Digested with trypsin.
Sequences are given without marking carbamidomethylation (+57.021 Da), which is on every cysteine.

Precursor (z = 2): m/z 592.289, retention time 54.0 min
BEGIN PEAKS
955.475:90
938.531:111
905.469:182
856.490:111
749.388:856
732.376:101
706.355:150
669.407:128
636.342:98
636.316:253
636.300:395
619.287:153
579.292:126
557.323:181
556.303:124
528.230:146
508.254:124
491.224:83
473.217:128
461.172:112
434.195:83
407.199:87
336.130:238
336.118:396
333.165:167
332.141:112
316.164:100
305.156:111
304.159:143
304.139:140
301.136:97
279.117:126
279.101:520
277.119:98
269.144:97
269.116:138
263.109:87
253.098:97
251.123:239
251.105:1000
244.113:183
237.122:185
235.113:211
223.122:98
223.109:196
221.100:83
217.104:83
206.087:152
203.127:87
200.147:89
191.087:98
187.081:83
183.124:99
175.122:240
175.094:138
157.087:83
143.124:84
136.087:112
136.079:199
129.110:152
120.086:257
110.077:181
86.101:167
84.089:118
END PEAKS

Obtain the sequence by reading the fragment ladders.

In neutral form, the 2+ precursor at m/z 592.289 has a mass of 1182.563 Da.

y-ion ladder, read starting at the C-terminus, from H2O plus a proton (19.018):
y1 175.122: +156.104 = R
y2 304.159: +129.037 = E
y4 508.254: +204.095 = a mass that would fit F + G
y5 579.292: +71.038 = A
y6 636.316: +57.024 = G
y7 749.388: +113.072 = L/I
y9 905.469: +156.081 = a mass that would fit G + V
Remainder from the last y ion to MH+: 278.10 = a mass that would fit D + Y, or F + M

b series, read from the N-terminus, starting from a proton (1.007):
b2 279.101: +278.094 = a mass that would fit D + Y, or F + M, or M + M(+15.99)
b3 336.118: +57.017 = G

The complement of y 749.388 lies 99.07 from b 336.118: V

That gives (278.094 Da)GVLGA(204.095 Da)ER; these steps do not settle the rest. L stands for leucine or isoleucine, which have the same mass.

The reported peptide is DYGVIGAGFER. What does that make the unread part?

- DY: calculated 278.090, observed 278.094
- GF: calculated 204.090, observed 204.095
The peptide's calculated mass is 1182.567 Da.

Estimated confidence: 99%
Peak identities: 136.08 (imm(Y)); 175.12 (y1); 251.11 (a2); 277.12 (internal-FE); 279.10 (b2); 304.16 (y2); 336.12 (b3); 434.20 (y3-NH3); 491.22 (y4-NH3); 508.25 (y4); 579.29 (y5); 619.29 (y6-NH3); 636.32 (y6); 732.38 (y7-NH3); 749.39 (y7); 905.47 (y9)